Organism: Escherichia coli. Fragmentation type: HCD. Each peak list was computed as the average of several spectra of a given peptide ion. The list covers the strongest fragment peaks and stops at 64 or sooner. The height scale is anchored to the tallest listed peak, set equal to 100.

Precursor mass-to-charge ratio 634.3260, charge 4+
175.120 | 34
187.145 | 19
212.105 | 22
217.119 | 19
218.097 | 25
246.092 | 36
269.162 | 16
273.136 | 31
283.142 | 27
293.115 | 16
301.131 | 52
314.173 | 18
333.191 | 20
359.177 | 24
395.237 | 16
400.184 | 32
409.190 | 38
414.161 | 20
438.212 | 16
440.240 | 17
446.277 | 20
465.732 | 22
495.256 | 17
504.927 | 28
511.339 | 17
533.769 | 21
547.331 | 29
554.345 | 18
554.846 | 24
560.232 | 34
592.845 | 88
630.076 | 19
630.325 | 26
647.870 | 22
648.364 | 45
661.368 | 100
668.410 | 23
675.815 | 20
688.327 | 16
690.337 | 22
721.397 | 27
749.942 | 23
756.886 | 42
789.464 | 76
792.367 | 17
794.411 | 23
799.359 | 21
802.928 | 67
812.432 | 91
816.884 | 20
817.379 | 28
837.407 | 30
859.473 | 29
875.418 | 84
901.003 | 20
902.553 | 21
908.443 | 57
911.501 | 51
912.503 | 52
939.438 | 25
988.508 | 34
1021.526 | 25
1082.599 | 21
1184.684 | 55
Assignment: HYMQKEIYEQPNAIKNTLTGR - 99%
Modified residues: none; Formula: C111H176N32O34S; Theoretical neutral mass: 2533.2747 Da; Share of listed intensity explained: 52%; Source protein: Glutamine--fructose-6-phosphate aminotransferase [isomerizing] (glmS, P17169); Residues: 251-271; Order not fixed by the main ion series: H1-Y2, M3-Q4, E9-Q10, P11-A13, N16-T17, T19-G20
Fragment matches: 175.120 y1, 212.105 internal-PN, 283.142 internal-PNA, 293.115 internal-YE, 301.131 b2, 333.191 y3, 395.237 y7^2, 400.184 b6-18^2, 409.190 b6^2, 414.161 b3-18, 446.277 y4, 465.732 b7^2, 560.232 b4, 592.845 y11^2, 630.076 precursor-17^4, 630.325 precursor-17^4 isotope, 647.870 y12-18^2, 648.364 y12-17^2, 661.368 y6, 675.815 b10^2, 688.327 b5, 721.397 y13^2, 789.464 y7, 794.411 y14-17^2, 799.359 b6-18, 802.928 y14^2, 816.884 b13^2, 817.379 b6, 859.473 y15^2, 902.553 y8, 1184.684 y11